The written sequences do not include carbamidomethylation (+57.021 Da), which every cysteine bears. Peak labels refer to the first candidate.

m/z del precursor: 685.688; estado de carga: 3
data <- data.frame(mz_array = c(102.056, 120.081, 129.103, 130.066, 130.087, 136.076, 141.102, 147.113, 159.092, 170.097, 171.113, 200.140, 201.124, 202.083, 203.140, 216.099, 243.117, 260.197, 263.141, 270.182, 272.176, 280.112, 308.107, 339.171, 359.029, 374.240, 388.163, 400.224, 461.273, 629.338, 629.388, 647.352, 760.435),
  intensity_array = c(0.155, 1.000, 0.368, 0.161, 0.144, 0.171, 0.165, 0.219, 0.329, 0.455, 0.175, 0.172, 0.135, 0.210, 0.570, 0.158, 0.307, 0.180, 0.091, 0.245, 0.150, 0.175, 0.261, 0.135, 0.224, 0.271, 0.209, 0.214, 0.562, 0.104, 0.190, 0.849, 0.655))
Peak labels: 147.113: y1, 260.197: y2, 374.240: y3, 461.273: y4, 647.352: y5, 760.435: y6, 171.113: b2, 270.182: b3, 129.103: y1-H2O, 130.087: y1-NH3, 629.338: y5-H2O, 202.083: internal SN, 216.099: internal SQ, 280.112: internal FC-CO, 308.107: internal FC, 388.163: internal WSN, 102.056: immonium E, 120.081: immonium F, 159.092: immonium W
Best candidate: LGVFCFSQENIIWSNLK (0.99)
Mods: only the fixed ones
Share of listed intensity explained: 67%
Bonds covered: 8 of 16
From protein: Thrombospondin-4 (THBS4, F7E0P3)
Order not shown by the fragments: L1-G2, F4-I11

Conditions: Sample: Equus caballus. Sample conditions: material: synovial fluid; extract: ProteoMiner depleted. Proteins were digested with trypsin. Which instrument? Q Exactive.